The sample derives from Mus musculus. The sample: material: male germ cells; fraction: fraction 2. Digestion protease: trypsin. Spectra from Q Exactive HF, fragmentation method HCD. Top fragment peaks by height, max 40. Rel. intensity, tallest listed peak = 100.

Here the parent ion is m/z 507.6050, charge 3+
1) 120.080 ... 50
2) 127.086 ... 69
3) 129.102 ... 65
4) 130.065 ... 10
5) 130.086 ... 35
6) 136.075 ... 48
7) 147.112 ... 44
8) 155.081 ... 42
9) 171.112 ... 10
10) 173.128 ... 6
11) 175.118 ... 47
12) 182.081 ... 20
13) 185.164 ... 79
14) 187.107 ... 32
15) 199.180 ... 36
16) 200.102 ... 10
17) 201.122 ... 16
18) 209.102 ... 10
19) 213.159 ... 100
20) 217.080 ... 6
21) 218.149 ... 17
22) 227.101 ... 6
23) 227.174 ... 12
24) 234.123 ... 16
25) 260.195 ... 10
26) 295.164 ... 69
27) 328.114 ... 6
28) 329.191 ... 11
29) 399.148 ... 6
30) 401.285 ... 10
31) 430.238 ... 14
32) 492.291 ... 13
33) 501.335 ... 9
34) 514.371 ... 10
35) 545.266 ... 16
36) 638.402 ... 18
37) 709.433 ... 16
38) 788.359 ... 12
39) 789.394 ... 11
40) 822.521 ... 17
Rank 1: GPEDTAQLAHAVLAK 99%
Calculated monoisotopic mass: 1519.7995 Da
Mass error: -4.1 ppm
Share of listed intensity explained: 34%
Bond coverage: 8 of 14
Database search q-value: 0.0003
Source protein: Syntaxin-binding protein 2 (Stxbp2, Q64324)
Position in protein: 194-208
Observed mass: 1519.793 Da
Peak annotations: a2 = 127.086; y1-18 = 129.102; y1-17 = 130.086; y1 = 147.112; b2 = 155.081; y2-17 = 201.122; y2 = 218.149; b4 = 399.148; y5 = 501.335; y6 = 638.402; y7 = 709.433; y8 = 822.521